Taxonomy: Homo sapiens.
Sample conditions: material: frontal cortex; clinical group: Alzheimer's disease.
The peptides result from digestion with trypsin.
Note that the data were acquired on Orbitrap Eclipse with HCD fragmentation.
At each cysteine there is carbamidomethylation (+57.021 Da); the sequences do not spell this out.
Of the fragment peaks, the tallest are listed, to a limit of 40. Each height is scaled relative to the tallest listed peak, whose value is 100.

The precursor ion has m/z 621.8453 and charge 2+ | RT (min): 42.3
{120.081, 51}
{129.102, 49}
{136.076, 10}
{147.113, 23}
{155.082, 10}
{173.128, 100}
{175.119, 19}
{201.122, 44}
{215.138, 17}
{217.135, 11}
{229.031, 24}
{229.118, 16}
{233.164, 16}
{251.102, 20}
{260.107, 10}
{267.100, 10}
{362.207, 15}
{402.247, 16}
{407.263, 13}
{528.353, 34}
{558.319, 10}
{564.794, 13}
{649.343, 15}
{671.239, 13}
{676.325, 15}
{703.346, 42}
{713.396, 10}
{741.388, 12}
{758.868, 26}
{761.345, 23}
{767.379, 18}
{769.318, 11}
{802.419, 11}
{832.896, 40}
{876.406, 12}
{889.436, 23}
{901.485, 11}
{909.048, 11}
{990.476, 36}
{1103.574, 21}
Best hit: DLIVHFQDKK (90%)
Chemical formula: C57H91N15O16 | Mass error: -0.6 ppm | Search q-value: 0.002 | Organism: Homo sapiens
Peak annotations: imm F (120.081); y1-H2O (129.102); y1 (147.113); a2 (201.122); b2 (229.118); y6 (802.419); y7 (901.485)